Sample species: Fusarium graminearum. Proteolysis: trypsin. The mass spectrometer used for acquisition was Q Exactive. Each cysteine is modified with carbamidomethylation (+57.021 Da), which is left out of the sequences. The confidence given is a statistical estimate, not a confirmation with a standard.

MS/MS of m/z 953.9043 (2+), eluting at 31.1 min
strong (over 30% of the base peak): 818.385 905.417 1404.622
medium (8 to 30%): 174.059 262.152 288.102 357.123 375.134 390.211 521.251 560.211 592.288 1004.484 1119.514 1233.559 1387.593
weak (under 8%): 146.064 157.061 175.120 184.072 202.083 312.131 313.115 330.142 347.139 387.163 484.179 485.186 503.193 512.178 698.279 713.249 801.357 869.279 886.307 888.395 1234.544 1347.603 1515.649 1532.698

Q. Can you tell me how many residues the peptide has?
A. Length: 17 residues.

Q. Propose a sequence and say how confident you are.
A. [Acetyl]-MNSQGNNDVSPEAMQSR
P(correct): 99%

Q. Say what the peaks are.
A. y8 905.42 | y7 818.39 | y13 1404.62 | y9 1004.48 | y5 592.29 | y10 1119.51 | y4 521.25 | y3 390.21 | b2 288.10 | y11 1233.56 | b1 174.06 | y2 262.15 | b3 375.13 | y13-NH3 1387.59 | b3-H2O 357.12 | b5 560.21 | int NS 202.08 | int NSQ 330.14 | y1 175.12 | y12 1347.60 | int NS-H2O 184.07 | a1 146.06 | int NSQ-H2O 312.13 | b4-H2O 485.19 | y7-NH3 801.36 | b8-NH3 886.31 | y14-NH3 1515.65 | y8-NH3 888.40 | a3 347.14 | b4 503.19 | int NSQG 387.16

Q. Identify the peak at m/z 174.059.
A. m/z 174.059 corresponds to b1, i.e. the first residue (M), charge 1+.